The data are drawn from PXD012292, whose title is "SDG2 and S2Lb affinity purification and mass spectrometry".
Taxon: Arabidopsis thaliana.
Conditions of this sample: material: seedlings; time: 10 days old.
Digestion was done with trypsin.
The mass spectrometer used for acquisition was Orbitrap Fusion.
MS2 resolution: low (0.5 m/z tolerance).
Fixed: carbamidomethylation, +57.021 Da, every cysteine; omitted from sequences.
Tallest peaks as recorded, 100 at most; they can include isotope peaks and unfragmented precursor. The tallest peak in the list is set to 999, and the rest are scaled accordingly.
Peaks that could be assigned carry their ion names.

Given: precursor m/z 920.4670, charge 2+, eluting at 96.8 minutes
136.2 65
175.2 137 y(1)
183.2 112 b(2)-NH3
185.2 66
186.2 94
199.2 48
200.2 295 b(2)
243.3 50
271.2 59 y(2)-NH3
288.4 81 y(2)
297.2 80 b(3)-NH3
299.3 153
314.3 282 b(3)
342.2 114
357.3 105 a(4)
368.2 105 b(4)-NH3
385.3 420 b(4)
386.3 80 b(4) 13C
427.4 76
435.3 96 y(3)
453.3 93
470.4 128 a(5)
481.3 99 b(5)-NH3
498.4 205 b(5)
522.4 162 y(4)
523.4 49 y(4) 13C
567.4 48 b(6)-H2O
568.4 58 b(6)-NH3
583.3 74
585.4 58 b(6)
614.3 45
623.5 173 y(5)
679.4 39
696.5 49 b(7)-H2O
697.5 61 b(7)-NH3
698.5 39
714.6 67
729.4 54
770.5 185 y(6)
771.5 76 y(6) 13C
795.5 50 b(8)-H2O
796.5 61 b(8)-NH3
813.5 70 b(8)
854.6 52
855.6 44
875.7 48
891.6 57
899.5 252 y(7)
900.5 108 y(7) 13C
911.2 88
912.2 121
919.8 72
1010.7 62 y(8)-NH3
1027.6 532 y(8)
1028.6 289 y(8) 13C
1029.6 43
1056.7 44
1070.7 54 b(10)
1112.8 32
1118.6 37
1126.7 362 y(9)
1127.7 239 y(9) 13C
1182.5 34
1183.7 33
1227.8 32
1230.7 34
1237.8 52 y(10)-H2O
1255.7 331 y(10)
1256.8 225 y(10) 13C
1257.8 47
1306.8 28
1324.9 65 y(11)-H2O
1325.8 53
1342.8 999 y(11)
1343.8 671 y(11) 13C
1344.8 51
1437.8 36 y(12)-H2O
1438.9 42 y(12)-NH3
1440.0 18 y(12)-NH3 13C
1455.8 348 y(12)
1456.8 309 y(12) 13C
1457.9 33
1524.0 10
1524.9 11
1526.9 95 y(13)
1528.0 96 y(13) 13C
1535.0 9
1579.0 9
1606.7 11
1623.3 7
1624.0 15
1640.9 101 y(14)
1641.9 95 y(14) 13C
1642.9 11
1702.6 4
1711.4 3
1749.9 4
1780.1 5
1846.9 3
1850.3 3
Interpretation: AQNALSEVQEFTSFLR [very strong, 99%]
Modified residues: none | Precursor mass error: +1.7 ppm | Bond coverage: 14 of 15 | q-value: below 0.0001 | Precursor neutral mass: 1838.919 Da | Order not shown by the fragments: A1-Q2